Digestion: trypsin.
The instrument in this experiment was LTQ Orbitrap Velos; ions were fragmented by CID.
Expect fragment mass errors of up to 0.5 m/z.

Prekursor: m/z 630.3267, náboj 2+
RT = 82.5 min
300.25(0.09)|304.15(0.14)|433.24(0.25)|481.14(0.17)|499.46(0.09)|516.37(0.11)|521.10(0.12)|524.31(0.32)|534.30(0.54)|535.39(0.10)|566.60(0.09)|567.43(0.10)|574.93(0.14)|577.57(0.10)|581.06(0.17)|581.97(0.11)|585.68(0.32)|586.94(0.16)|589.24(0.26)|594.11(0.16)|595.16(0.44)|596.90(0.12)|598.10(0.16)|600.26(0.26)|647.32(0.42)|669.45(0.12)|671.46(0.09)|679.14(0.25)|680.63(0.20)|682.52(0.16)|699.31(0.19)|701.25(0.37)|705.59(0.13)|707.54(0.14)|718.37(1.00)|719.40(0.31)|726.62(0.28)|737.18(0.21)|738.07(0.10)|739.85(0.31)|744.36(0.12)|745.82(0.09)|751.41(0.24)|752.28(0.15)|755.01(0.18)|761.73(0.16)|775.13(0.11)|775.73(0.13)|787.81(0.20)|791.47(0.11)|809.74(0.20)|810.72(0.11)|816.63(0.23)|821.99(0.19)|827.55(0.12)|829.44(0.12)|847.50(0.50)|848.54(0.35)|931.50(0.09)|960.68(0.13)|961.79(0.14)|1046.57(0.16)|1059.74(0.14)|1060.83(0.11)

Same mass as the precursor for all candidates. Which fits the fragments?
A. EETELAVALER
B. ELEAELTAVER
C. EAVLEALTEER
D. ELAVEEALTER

The answer is C, EAVLEALTEER.

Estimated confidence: near certain
Peak identities:
304.15 → y(2)
433.24 → y(3)
534.30 → y(4)
647.32 → y(5)
718.37 → y(6)
847.50 → y(7)
960.68 → y(8)
1059.74 → y(9)
300.25 → b(3)
827.55 → b(8)
829.44 → y(7)-H2O
524.31 → b(5)-H2O
535.39 → y(4) isotope
719.40 → y(6) isotope
848.54 → y(7) isotope
1060.83 → y(9) isotope